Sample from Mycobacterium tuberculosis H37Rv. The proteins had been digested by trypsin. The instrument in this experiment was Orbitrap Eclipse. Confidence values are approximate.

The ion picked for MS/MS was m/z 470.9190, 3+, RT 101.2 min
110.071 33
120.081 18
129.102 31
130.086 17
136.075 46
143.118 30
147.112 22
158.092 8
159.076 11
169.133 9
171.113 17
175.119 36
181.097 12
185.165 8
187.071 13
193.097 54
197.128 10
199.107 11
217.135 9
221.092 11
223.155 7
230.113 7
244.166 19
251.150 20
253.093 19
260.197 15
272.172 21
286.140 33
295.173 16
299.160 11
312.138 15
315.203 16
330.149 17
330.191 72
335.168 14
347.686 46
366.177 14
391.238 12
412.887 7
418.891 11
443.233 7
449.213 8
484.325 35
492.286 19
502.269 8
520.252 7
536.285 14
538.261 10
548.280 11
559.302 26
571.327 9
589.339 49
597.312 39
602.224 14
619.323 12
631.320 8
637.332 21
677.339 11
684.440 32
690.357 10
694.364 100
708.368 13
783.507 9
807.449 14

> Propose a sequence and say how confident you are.
AVLHDTANPTMLK, almost certain

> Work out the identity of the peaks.
110.071 [imm(H)], 129.102 [y1-18], 130.086 [y1-17], 143.118 [a2], 147.112 [y1], 171.113 [b2], 260.197 [y2], 295.173 [y5(2+)], 312.138 [internal PTM-18], 330.149 [internal PTM], 366.177 [internal LHD], 391.238 [y3], 443.233 [internal PTML], 492.286 [y4], 536.285 [b5], 571.327 [y5-18], 589.339 [y5], 619.323 [b6-18], 637.332 [b6], 690.357 [b7-18], 708.368 [b7]

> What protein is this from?
Conserved protein (dapE2, L7N684), residues 295 to 307.